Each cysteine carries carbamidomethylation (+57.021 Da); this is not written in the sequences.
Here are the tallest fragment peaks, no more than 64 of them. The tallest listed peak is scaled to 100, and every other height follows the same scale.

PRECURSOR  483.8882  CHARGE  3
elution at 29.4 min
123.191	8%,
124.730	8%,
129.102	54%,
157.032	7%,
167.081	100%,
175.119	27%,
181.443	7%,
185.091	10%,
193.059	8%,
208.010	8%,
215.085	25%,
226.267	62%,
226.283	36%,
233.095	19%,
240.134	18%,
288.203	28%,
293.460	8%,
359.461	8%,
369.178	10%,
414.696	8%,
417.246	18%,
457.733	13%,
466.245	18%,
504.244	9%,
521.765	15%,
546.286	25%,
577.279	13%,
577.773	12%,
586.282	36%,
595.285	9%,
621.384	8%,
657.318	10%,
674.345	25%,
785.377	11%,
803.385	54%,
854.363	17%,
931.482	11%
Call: EMEEKEQEELR, 0.99
Modified residues: none
Formula: C58H96N16O25S
Calculated monoisotopic mass: 1448.6453 Da
Bonds covered: 8 of 10
From protein: Eukaryotic translation initiation factor 3 subunit A (CHLRE_13g564250v5, A0A2K3CZ51)
Neutral mass: 1448.643 Da
Stretches of unproven order: E1-M2
Fragment annotation: 175.12 (y1), 233.10 (a2), 288.20 (y2), 417.25 (y3), 457.73 (y7-NH3²⁺), 466.25 (y7²⁺), 521.77 (y8-H2O²⁺), 546.29 (y4), 586.28 (y9-H2O²⁺), 595.29 (y9²⁺), 657.32 (y5-NH3), 674.35 (y5), 785.38 (y6-H2O), 803.39 (y6), 931.48 (y7)

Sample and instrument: Organisms in this study: Synechocystis sp. PCC 6803 and Chlamydomonas reinhardtii. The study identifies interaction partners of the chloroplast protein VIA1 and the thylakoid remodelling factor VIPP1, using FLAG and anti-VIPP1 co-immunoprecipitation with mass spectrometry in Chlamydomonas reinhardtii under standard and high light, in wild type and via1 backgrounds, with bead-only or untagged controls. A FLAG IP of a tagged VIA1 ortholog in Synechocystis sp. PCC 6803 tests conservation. Conditions of this sample: extract: co-immunoprecipitation eluate, in-gel trypsin digest. Proteolysis was carried out with trypsin. Peptides were fragmented with HCD.